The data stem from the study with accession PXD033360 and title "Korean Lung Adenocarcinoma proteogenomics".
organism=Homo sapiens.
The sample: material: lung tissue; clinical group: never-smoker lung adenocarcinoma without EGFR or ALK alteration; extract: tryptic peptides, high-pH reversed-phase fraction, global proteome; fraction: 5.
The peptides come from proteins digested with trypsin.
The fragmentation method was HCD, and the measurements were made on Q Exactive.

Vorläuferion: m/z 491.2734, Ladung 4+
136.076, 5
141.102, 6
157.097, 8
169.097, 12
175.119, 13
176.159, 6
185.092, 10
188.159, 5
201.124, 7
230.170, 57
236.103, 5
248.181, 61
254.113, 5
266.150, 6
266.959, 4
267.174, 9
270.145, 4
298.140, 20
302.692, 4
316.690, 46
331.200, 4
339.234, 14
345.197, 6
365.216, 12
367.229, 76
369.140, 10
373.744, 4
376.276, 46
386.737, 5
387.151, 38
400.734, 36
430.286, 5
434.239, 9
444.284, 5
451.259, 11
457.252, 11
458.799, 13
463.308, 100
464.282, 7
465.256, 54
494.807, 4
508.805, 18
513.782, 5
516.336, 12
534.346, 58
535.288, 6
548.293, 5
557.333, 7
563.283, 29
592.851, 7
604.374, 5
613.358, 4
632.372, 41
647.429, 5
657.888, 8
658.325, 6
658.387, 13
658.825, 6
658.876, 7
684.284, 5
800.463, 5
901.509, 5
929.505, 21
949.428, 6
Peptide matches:
#1 [+229.1629]-HPPAPAEPSSDLASK[+229.1629], confident
Formula: C81[13C]8H142N20[15N]2O27
Precursor error: +1.1 ppm
Intensity explained: 72%
Bonds covered: 11 of 14
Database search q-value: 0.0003
From protein: Ribosome-binding protein 1 (RRBP1, Q9P2E9)
Measured neutral mass: 1961.064 Da
Order taken from the database: P3-A4, S9-D11
What each peak is:
mz,ion
376.276,y_1
463.308,y_2
534.346,y_3
647.429,y_4
367.229,b_1
464.282,b_2
632.372,b_4
316.690,b_4^2
365.216,b_5^2
800.463,b_6
400.734,b_6^2
929.505,b_7
465.256,b_7^2
513.782,b_8^2
658.325,b_11^2
516.336,y_3-H2O
548.293,b_9-H2O^2
339.234,a_1
604.374,a_4
901.509,a_7
141.102,int(PA-CO)
157.097,int(PS-CO)
169.097,int(PA)
185.092,int(PS)
266.150,int(PPA)
298.140,int(PAE)
387.151,int(PSSD)
434.239,int(PPAPA)
563.283,int(PPAPAE)
230.170,intact tag
658.825,b_11^2+i